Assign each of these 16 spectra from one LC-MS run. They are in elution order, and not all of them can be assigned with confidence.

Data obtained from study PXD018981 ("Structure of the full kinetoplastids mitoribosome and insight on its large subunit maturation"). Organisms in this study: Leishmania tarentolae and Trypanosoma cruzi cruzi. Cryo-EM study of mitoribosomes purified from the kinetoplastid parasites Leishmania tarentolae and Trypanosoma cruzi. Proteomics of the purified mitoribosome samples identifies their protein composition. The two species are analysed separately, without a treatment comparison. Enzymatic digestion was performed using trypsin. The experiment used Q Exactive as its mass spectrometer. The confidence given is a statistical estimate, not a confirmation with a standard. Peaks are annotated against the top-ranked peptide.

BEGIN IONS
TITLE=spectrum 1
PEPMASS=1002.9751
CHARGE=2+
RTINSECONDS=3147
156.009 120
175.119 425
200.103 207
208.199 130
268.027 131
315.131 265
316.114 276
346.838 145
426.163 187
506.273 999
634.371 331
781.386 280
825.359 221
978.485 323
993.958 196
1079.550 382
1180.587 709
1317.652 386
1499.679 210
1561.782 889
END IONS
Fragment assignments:
175.119,y1
200.103,AQ internal
315.131,DAQ internal
316.114,b3
426.163,b4-18
506.273,y4
634.371,y5
781.386,y13^2+
825.359,b7
978.485,y8
993.958,parent-18^2+
1079.550,y9
1180.587,y10
1317.652,y11
1499.679,b13
1561.782,y13
Assignment: EDAQPFHTTSQEKPAYR (99%)
Matched intensity: 92%
Bond coverage: 9 of 16
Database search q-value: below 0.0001
Precursor neutral mass: 2003.936 Da

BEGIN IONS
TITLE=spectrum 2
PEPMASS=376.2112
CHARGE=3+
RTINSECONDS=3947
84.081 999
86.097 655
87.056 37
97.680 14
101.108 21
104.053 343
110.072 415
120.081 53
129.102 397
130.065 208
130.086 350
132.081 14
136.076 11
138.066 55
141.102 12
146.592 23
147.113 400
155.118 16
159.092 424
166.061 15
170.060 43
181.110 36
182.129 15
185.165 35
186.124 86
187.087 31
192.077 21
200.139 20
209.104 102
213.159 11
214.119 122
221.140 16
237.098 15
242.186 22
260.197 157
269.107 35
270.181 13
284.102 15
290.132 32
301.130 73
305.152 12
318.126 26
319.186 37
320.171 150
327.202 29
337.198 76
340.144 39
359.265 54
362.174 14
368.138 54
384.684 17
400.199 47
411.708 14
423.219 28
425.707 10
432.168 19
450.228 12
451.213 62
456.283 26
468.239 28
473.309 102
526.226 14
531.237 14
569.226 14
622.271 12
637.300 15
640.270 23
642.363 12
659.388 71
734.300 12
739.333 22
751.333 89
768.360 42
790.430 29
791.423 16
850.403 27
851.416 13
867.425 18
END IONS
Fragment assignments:
84.081,Imm-K-17
86.097,Imm-L/I
87.056,Imm-N
101.108,a1
104.053,Imm-M
110.072,Imm-H
129.102,y1-18
130.086,y1-17
147.113,y1
159.092,Imm-W
181.110,AH-28 internal
182.129,b2-18
185.165,VI-28 internal
186.124,NV-28 internal
200.139,b2
209.104,AH internal
213.159,VI internal
214.119,NV internal
242.186,y2-18
260.197,y2
269.107,HM internal
290.132,MW-28 internal
301.130,WN internal
318.126,MW internal
319.186,b3-18
320.171,b3-17
327.202,NVI internal
337.198,b3
340.144,AHM internal
359.265,y3
384.684,b6^2+
400.199,WNV internal
425.707,b7-17^2+
432.168,MWN internal
450.228,b4-18
451.213,b4-17
456.283,y4-17
468.239,b4
473.309,y4
526.226,AHMW internal
531.237,MWNV internal
569.226,HMWN internal
642.363,y5-17
659.388,y5
751.333,b6-17
768.360,b6
790.430,y6
850.403,b7-17
867.425,b7
Assignment: KAHMWNVIK (99%)
Matched intensity: 88%
Bond coverage: 7 of 8
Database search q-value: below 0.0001
Precursor neutral mass: 1125.612 Da

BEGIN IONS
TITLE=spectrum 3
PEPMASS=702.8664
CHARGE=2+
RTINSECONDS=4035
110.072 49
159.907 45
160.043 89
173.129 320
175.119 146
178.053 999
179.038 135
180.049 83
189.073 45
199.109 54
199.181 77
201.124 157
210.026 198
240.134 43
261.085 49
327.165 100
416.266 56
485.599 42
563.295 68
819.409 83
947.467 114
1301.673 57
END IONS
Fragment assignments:
173.129,a2
175.119,y1
201.124,b2
327.165,b4-18
416.266,y3
563.295,y4
819.409,y6
947.467,y7
Assignment: SLSGLQQQM(+15.99)LQR (99%)
Matched intensity: 35%
Bond coverage: 6 of 11
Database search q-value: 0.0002
Precursor neutral mass: 1403.718 Da

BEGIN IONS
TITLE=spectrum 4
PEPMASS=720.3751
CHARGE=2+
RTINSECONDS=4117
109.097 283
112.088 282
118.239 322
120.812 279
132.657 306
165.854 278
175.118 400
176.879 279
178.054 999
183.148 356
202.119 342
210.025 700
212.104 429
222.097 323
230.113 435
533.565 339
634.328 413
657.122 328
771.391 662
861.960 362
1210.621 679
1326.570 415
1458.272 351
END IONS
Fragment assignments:
175.118,y1
202.119,a2
212.104,b2-18
230.113,b2
634.328,y6
771.391,y7
1210.621,y11
Assignment: QTPLTQHIASMGR (90%)
Matched intensity: 35%
Bond coverage: 4 of 12
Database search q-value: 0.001
Precursor neutral mass: 1438.736 Da

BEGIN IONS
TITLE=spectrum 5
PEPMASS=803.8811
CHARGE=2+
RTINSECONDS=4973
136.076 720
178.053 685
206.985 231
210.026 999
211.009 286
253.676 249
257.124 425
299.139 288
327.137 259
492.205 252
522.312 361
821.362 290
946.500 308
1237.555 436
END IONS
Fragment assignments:
257.124,b3
821.362,y7
1237.555,y11
Assignment: AGQLSDTLSEDDVTR (60%)
Precursor neutral mass: 1605.748 Da

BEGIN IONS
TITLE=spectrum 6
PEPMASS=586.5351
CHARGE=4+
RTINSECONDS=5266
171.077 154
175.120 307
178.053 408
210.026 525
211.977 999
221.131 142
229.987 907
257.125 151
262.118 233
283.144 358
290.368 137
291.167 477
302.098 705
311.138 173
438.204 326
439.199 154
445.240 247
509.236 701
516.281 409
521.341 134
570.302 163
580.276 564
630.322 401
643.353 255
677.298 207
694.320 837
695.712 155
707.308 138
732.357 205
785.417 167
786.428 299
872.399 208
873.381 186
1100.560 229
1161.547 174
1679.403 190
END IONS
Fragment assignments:
257.125,NAA internal
283.144,a2
291.167,y3
311.138,b2
438.204,y4
439.199,b3
445.240,y5-64
509.236,y5
516.281,y6-64
580.276,y6
630.322,y7-64
677.298,y7-17
694.320,y7
732.357,b5
1100.560,b9
Assignment: FYQHRPSLASVDTFNAAM(+15.99)SGK (90%)
Matched intensity: 45%
Bond coverage: 9 of 20
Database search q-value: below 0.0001
Precursor neutral mass: 2342.111 Da

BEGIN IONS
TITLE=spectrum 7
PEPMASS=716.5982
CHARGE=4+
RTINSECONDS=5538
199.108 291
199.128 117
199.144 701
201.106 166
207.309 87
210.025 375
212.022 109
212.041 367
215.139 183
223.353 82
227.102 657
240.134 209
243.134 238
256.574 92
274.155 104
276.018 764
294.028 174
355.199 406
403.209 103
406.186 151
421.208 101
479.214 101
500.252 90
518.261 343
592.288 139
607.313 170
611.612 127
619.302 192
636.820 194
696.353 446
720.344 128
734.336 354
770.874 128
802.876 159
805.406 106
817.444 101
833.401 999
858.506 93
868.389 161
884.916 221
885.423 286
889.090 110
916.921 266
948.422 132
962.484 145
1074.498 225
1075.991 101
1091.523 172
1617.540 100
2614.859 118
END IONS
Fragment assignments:
199.144,b2
355.199,PEK internal
406.186,y6^2+
421.208,EKY internal
479.214,YTDV internal
518.261,PEKY internal
611.612,y15^3+
636.820,y10^2+
696.353,y5
720.344,y12-18^2+
734.336,PEKYTD internal
770.874,y13-64^2+
802.876,y13^2+
817.444,b7
868.389,y14^2+
884.916,y15-64^2+
885.423,y15-64^2+ 13C
889.090,y22^3+
916.921,y15^2+
948.422,y7
1074.498,y18^2+
1075.991,b19-17^2+
Assignment: VVPEKYTDVPMM(+15.99)ANPARHDYMNIR (85%)
Matched intensity: 43%
Bond coverage: 10 of 23
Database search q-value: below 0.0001
Precursor neutral mass: 2862.364 Da

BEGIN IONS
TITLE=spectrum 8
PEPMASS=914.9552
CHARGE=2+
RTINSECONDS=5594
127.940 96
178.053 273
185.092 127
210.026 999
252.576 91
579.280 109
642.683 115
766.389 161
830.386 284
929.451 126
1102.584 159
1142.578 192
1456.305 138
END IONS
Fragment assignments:
185.092,b2
766.389,y7-64
830.386,y7
929.451,y8
1142.578,y10
Assignment: SPAGQFVNVVPEGM(+15.99)QPR (90%)
Matched intensity: 31%
Bond coverage: 4 of 16
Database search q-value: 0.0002
Precursor neutral mass: 1827.896 Da

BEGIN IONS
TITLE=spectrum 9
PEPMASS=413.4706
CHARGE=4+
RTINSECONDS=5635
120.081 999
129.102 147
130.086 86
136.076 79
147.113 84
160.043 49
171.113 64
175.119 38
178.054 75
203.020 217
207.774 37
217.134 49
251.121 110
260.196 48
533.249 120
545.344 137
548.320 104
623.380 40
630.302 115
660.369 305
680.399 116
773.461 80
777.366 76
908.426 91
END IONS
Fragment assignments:
120.081,Imm-F
129.102,y1-18
130.086,y1-17
147.113,y1
171.113,a2
260.196,y2
533.249,FRND internal
545.344,y4
630.302,PFRND internal
660.369,y5
773.461,y6
777.366,PFRNDF internal
Assignment: TPFRNDFLDERLK (90%)
Matched intensity: 69%
Bond coverage: 5 of 12
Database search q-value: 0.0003
Precursor neutral mass: 1649.853 Da

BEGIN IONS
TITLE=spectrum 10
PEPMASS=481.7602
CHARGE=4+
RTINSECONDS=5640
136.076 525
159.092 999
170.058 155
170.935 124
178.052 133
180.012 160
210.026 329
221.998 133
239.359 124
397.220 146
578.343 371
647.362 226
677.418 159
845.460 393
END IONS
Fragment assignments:
159.092,Imm-W
578.343,b5
647.362,y5
677.418,b6
845.460,y7
Assignment: NPRPLVWTDPTTKGWR (90%)
Matched intensity: 54%
Bond coverage: 4 of 15
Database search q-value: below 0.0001
Precursor neutral mass: 1923.012 Da

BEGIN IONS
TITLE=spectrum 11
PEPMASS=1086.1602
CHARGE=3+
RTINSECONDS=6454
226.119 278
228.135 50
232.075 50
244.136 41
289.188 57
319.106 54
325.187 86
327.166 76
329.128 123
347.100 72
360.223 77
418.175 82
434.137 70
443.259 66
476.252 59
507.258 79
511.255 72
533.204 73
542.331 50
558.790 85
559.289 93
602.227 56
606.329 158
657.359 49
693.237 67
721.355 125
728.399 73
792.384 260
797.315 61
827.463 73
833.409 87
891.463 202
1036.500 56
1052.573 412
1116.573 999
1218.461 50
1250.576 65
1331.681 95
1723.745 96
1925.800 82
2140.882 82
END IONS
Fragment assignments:
226.119,QP internal
228.135,QV internal
232.075,C(+57.02)A internal
289.188,y3
319.106,SC(+57.02)A internal
325.187,PQV internal
329.128,b3-18
347.100,C(+57.02)AD internal
360.223,y4
418.175,b4
434.137,SC(+57.02)AD internal
443.259,y5-64
476.252,PYSK internal
507.258,y5
511.255,PQVAD internal
533.204,b5
542.331,y6-64
558.790,y11^2+
559.289,y11^2+ 13C
606.329,y6
657.359,y7-64
693.237,b6
721.355,y7
728.399,y8-64
792.384,y8
827.463,y9-64
891.463,y9
1052.573,y11-64
1116.573,y11
1331.681,y13
1723.745,b15
1925.800,b17
2140.882,b19
Assignment: VSC(+57.02)ADC(+57.02)PTPYSKDIEMASQPQVADVM(+15.99)AAAK (90%)
Matched intensity: 90%
Bond coverage: 13 of 29
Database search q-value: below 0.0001
Precursor neutral mass: 3255.459 Da

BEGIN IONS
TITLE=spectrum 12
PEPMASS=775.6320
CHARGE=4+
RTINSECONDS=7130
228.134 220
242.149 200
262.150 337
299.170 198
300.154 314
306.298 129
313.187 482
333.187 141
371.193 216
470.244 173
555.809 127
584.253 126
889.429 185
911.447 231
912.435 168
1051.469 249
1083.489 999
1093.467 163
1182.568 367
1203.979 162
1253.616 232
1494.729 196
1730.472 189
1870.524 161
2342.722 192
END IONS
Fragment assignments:
228.134,b3
242.149,IQ internal
262.150,y2
299.170,QAV internal
300.154,GEL internal
313.187,AIQ internal
333.187,y3
371.193,GELA internal
470.244,y4
911.447,y8
1051.469,b10
1083.489,y10
1182.568,y11
1253.616,y12
1494.729,y14
Assignment: GVATGC(+57.02)RYGELADALAIQAVGDGQQQHASR (90%)
Matched intensity: 74%
Bond coverage: 10 of 29
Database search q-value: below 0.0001
Precursor neutral mass: 3098.499 Da

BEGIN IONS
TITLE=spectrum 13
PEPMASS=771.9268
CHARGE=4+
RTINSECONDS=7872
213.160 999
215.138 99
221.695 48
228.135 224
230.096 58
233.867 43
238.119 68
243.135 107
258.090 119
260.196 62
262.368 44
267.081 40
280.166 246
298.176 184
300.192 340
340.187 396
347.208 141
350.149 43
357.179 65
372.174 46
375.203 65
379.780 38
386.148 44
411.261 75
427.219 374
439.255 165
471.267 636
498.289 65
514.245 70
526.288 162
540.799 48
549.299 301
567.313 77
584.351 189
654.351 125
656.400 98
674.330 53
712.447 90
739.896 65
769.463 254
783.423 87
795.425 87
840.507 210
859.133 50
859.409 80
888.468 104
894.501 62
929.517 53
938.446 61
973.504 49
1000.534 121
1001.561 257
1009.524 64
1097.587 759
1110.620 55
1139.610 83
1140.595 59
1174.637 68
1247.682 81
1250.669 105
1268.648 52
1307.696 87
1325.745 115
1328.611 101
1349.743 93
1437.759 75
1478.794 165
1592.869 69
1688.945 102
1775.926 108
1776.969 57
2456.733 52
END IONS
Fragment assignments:
213.160,b2
215.138,LE-28 internal
230.096,PC(+57.02)-28 internal
243.135,LE internal
258.090,PC(+57.02) internal
280.166,LSP-18 internal
298.176,LSP internal
300.192,b3
340.187,PLE internal
357.179,EVQ internal
372.174,LEE internal
386.148,PC(+57.02)AG internal
411.261,LSPL internal
427.219,SPLE internal
439.255,PLEV internal
471.267,y4
514.245,PC(+57.02)AGK internal
549.299,y10^2+
567.313,PLEVQ internal
584.351,y5
712.447,y6
769.463,y7
840.507,y8
859.133,y23^3+
1000.534,y9
1097.587,y10
Assignment: VLSPLEVQLDVGRLEEPLPC(+57.02)AGKIPAQR (90%)
Matched intensity: 61%
Bond coverage: 10 of 27
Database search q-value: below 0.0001
Precursor neutral mass: 3083.678 Da
Likely also present: GLGFYTPDHPQVPFTPVAELK [z=3] - b3 228.135, y2 260.196, b4 375.203, y6 656.400, y9 1001.561, y12 1325.745, y16 1775.926

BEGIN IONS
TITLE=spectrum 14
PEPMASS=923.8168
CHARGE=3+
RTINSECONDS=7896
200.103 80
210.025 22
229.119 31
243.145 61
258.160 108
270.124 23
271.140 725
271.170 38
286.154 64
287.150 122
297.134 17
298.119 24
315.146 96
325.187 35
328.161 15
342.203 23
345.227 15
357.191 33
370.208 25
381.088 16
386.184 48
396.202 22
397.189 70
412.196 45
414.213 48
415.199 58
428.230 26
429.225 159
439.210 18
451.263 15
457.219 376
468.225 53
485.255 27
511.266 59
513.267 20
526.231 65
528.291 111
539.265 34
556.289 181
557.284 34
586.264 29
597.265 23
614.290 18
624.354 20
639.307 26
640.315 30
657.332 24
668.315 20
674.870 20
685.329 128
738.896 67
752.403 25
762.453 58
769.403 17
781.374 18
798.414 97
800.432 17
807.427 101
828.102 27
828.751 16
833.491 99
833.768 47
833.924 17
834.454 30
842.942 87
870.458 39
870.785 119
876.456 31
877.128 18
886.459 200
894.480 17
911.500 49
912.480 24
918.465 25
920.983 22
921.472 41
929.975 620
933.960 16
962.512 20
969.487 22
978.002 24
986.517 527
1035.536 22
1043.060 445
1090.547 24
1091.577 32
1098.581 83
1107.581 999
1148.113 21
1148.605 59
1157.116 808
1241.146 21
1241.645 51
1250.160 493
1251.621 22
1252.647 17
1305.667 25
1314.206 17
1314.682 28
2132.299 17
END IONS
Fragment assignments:
200.103,AQ internal
229.119,VE internal
243.145,a3
258.160,WV-28 internal
271.140,b3
286.154,WV internal
287.150,QW-28 internal
315.146,QW internal
342.203,VEL internal
386.184,AQW internal
397.189,WVE-18 internal
414.213,QWV internal
415.199,WVE internal
429.225,a4
439.210,b4-18
451.263,y3
457.219,b4
485.255,AQWV internal
528.291,a5
539.265,b5-17
556.289,b5
657.332,a6
674.870,y11^2+
685.329,b6
738.896,y12^2+
762.453,y6
798.414,b7
807.427,y13^2+
833.491,y7
833.768,y21^3+
842.942,y14^2+
876.456,y22^3+
886.459,y15^2+
894.480,b8-17
911.500,b8
921.472,y16-17^2+
929.975,y16^2+
978.002,y17-17^2+
986.517,y17^2+
1043.060,y18^2+
1091.577,y9
1098.581,y19-18^2+
1107.581,y19^2+
1148.113,y20-18^2+
1148.605,y20-17^2+
1157.116,y20^2+
1241.146,y21-18^2+
1241.645,y21-18^2+ 13C
1250.160,y21^2+
1305.667,y22-17^2+
Assignment: AAQWVELLSSAHQTREEAPLTYLR (99%)
Matched intensity: 85%
Bond coverage: 16 of 23
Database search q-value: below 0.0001
Precursor neutral mass: 2768.429 Da

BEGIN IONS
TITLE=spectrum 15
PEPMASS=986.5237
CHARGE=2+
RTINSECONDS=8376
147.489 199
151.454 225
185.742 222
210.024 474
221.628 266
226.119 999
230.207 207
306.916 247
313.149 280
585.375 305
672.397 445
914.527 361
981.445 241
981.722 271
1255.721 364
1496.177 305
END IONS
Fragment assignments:
226.119,b3
313.149,PQS internal
585.375,y5
672.397,y6
914.527,y8
1255.721,y11
Assignment: GAPQSFEDLLELSPSILR (90%)
Matched intensity: 51%
Bond coverage: 5 of 17
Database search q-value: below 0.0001
Precursor neutral mass: 1971.033 Da

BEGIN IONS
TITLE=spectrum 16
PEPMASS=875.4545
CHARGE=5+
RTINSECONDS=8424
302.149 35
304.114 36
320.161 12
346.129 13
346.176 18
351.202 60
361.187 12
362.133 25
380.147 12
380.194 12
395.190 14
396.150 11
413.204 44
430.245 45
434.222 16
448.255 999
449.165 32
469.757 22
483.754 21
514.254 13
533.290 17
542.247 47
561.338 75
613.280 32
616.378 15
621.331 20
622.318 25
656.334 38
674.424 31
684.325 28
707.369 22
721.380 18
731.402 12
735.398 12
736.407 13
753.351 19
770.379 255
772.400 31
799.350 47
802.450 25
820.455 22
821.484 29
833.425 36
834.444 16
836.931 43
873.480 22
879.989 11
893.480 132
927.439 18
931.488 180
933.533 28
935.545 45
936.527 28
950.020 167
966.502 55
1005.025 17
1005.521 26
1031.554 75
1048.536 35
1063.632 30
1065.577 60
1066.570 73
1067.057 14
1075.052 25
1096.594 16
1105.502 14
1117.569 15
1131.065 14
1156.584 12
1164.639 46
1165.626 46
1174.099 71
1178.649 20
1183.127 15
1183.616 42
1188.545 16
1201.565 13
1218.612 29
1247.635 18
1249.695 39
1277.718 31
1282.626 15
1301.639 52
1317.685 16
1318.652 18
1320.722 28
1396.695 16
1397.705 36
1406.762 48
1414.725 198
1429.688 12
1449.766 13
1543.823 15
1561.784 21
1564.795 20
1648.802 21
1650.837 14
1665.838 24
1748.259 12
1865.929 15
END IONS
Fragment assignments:
302.149,PFG internal
304.114,SES internal
320.161,b6-17^2+
351.202,y3
362.133,YSE-18 internal
380.147,YSE internal
380.194,LEH internal
396.150,EHE internal
413.204,PVTD internal
430.245,y4-18
434.222,b8^2+
448.255,y4
483.754,b9^2+
533.290,b10^2+
542.247,PVTDE internal
561.338,y5
613.280,PVTDEA internal
621.331,y17^3+
656.334,b6
674.424,y6
753.351,b7-17
770.379,b7
821.484,y7
833.425,y15^2+
836.931,b15^2+
893.480,b16^2+
931.488,y17^2+
935.545,y8
950.020,b17^2+
966.502,b9
1005.025,y18^2+
1005.521,y18^2+ 13C
1031.554,b18^2+
1048.536,y19^2+
1063.632,y9
1065.577,b10
1066.570,b19-17^2+
1075.052,b19^2+
1131.065,b20-17^2+
1156.584,y21^2+
1164.639,b11
1174.099,b21-18^2+
1178.649,y10
1247.635,b22-18^2+
1249.695,y11
1277.718,b12
1320.722,y12
1396.695,b25-17^2+
1406.762,b13
1449.766,y13
1543.823,b14
1564.795,y14
1648.802,y15-17
1665.838,y15
Assignment: AAIRDENPVVVLEHELLYSESFPVTDEAADKNFLIPFGK (99%)
Matched intensity: 74%
Bond coverage: 30 of 38
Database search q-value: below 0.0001
Precursor neutral mass: 4372.236 Da